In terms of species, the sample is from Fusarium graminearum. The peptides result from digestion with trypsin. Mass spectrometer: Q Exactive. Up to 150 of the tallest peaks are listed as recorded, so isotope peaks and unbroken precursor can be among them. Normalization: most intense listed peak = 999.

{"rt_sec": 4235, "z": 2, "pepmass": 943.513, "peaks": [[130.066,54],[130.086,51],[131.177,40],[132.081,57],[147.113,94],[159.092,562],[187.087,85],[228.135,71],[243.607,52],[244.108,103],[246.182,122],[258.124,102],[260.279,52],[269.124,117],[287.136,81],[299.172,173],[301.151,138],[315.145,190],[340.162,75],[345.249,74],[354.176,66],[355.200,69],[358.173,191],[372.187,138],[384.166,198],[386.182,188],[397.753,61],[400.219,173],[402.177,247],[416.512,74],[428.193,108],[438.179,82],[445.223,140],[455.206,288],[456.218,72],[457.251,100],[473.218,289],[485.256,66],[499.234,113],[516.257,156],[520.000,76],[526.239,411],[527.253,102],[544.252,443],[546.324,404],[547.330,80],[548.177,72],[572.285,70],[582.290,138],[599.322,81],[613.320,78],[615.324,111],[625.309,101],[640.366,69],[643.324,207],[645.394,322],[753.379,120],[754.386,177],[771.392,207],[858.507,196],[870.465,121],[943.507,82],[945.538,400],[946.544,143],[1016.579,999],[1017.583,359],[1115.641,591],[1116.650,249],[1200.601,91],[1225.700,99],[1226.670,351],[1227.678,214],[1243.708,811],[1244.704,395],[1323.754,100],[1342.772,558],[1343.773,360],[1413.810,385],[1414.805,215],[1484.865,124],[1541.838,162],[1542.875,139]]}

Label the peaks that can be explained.
y1 at 147.113; y2 at 246.182; y3 at 345.249; y5 at 546.324; y6 at 645.394; y8 at 858.507; y9 at 945.538; y10 at 1016.579; y11 at 1115.641; y12 at 1243.708; y13 at 1342.772; y14 at 1413.810; y15 at 1484.865; b4 at 402.177; b5 at 473.218; b6 at 544.252; b7 at 643.324; b8 at 771.392; b9 at 870.465; y1-NH3 at 130.086; y12-H2O at 1225.700; y12-NH3 at 1226.670; b4-H2O at 384.166; b5-H2O at 455.206; b6-H2O at 526.239; b7-H2O at 625.309; b8-H2O at 753.379; a5 at 445.223; a6 at 516.257; a7 at 615.324; p 2+ at 943.507; internal-VQ at 228.135; internal-WG at 244.108; internal-AW at 258.124; internal-AVQ at 299.172; internal-SNV at 301.151; internal-AWG at 315.145; internal-VASN at 372.187; internal-AWGA at 386.182; internal-SNVV at 400.219; Imm-W at 159.092; y5 isotope at 547.330; y9 isotope at 946.544; y10 isotope at 1017.583; y11 isotope at 1116.650; y12-NH3 isotope at 1227.678; y12 isotope at 1244.704; y13 isotope at 1343.773; y14 isotope at 1414.805

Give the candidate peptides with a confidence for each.
SAWGAAVQVASNVVSNVVK 99%

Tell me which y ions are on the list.
y1, y2, y3, y5, y6, y8, y9, y10, y11, y12, y13, y14 and y15.

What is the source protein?
Uncharacterized protein (FUG_LOCUS562294, A0A4U9F5E6, Gibberella zeae), residues 59 to 77.